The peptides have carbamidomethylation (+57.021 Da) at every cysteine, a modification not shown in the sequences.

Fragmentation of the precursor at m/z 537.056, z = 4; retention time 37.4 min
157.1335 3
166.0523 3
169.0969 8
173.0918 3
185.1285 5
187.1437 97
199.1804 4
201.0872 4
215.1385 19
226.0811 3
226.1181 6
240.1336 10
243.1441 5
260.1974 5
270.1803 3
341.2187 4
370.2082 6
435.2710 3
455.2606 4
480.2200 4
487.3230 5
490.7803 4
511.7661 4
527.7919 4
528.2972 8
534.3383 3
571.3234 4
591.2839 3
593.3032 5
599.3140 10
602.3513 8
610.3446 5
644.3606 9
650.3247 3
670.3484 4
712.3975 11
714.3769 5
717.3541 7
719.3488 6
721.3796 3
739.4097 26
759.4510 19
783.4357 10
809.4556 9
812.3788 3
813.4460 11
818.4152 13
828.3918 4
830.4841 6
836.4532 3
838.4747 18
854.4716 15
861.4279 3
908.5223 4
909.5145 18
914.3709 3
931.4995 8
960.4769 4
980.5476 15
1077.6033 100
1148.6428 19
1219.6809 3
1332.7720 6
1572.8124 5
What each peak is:
- y2 +IK, 260.1974
- y4 +QV, 487.3230
- y5 +D, 602.3513
- y6 +H, 739.4097
- y6^2, 370.2082
- y7 +V, 838.4747
- y8 +A, 909.5145
- y8^2, 455.2606
- y9 +A, 980.5476
- y9^2, 490.7803
- y10 +P, 1077.6033
- y11 +A, 1148.6428
- y12 +A, 1219.6809
- y12^2, 610.3446
- y13 +I, 1332.7720
- y19^3, 644.3606
- b2 +TL, 215.1385
- b7, 714.3769
- b8 +V, 813.4460
- b9-H2O, 908.5223
- a2, 187.1437
- int LA-CO, 157.1335
- int AP, 169.0969
- int AE-CO, 173.0918
- int LA, 185.1285
- int AE, 201.0872
- int AAP, 240.1336
- int NK, 243.1441
- int GVI, 270.1803
- int QVI, 341.2187
- int VHDQ, 480.2200
- int PAAVHD, 591.2839
Candidates, best first:
1) TLAENKGVIAAPAAVHDQVIK | 0.99
Modified residues: none | Theoretical neutral mass: 2144.1954 Da | Matched intensity: 69% | Backbone bonds with an ion: 13 of 20 | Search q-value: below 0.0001

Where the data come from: Organism of origin: Sordaria macrospora. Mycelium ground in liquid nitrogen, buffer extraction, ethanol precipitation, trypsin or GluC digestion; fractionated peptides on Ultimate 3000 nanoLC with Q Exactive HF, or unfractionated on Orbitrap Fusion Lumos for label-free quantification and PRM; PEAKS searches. Experimental condition: strain: R19027 (wild type); genotype: wild type; genome: PRJNA391581; material: mycelium; time: 7 days; medium: BMM liquid medium; method: trypsin digestion, pH 8. Digestion protease: trypsin.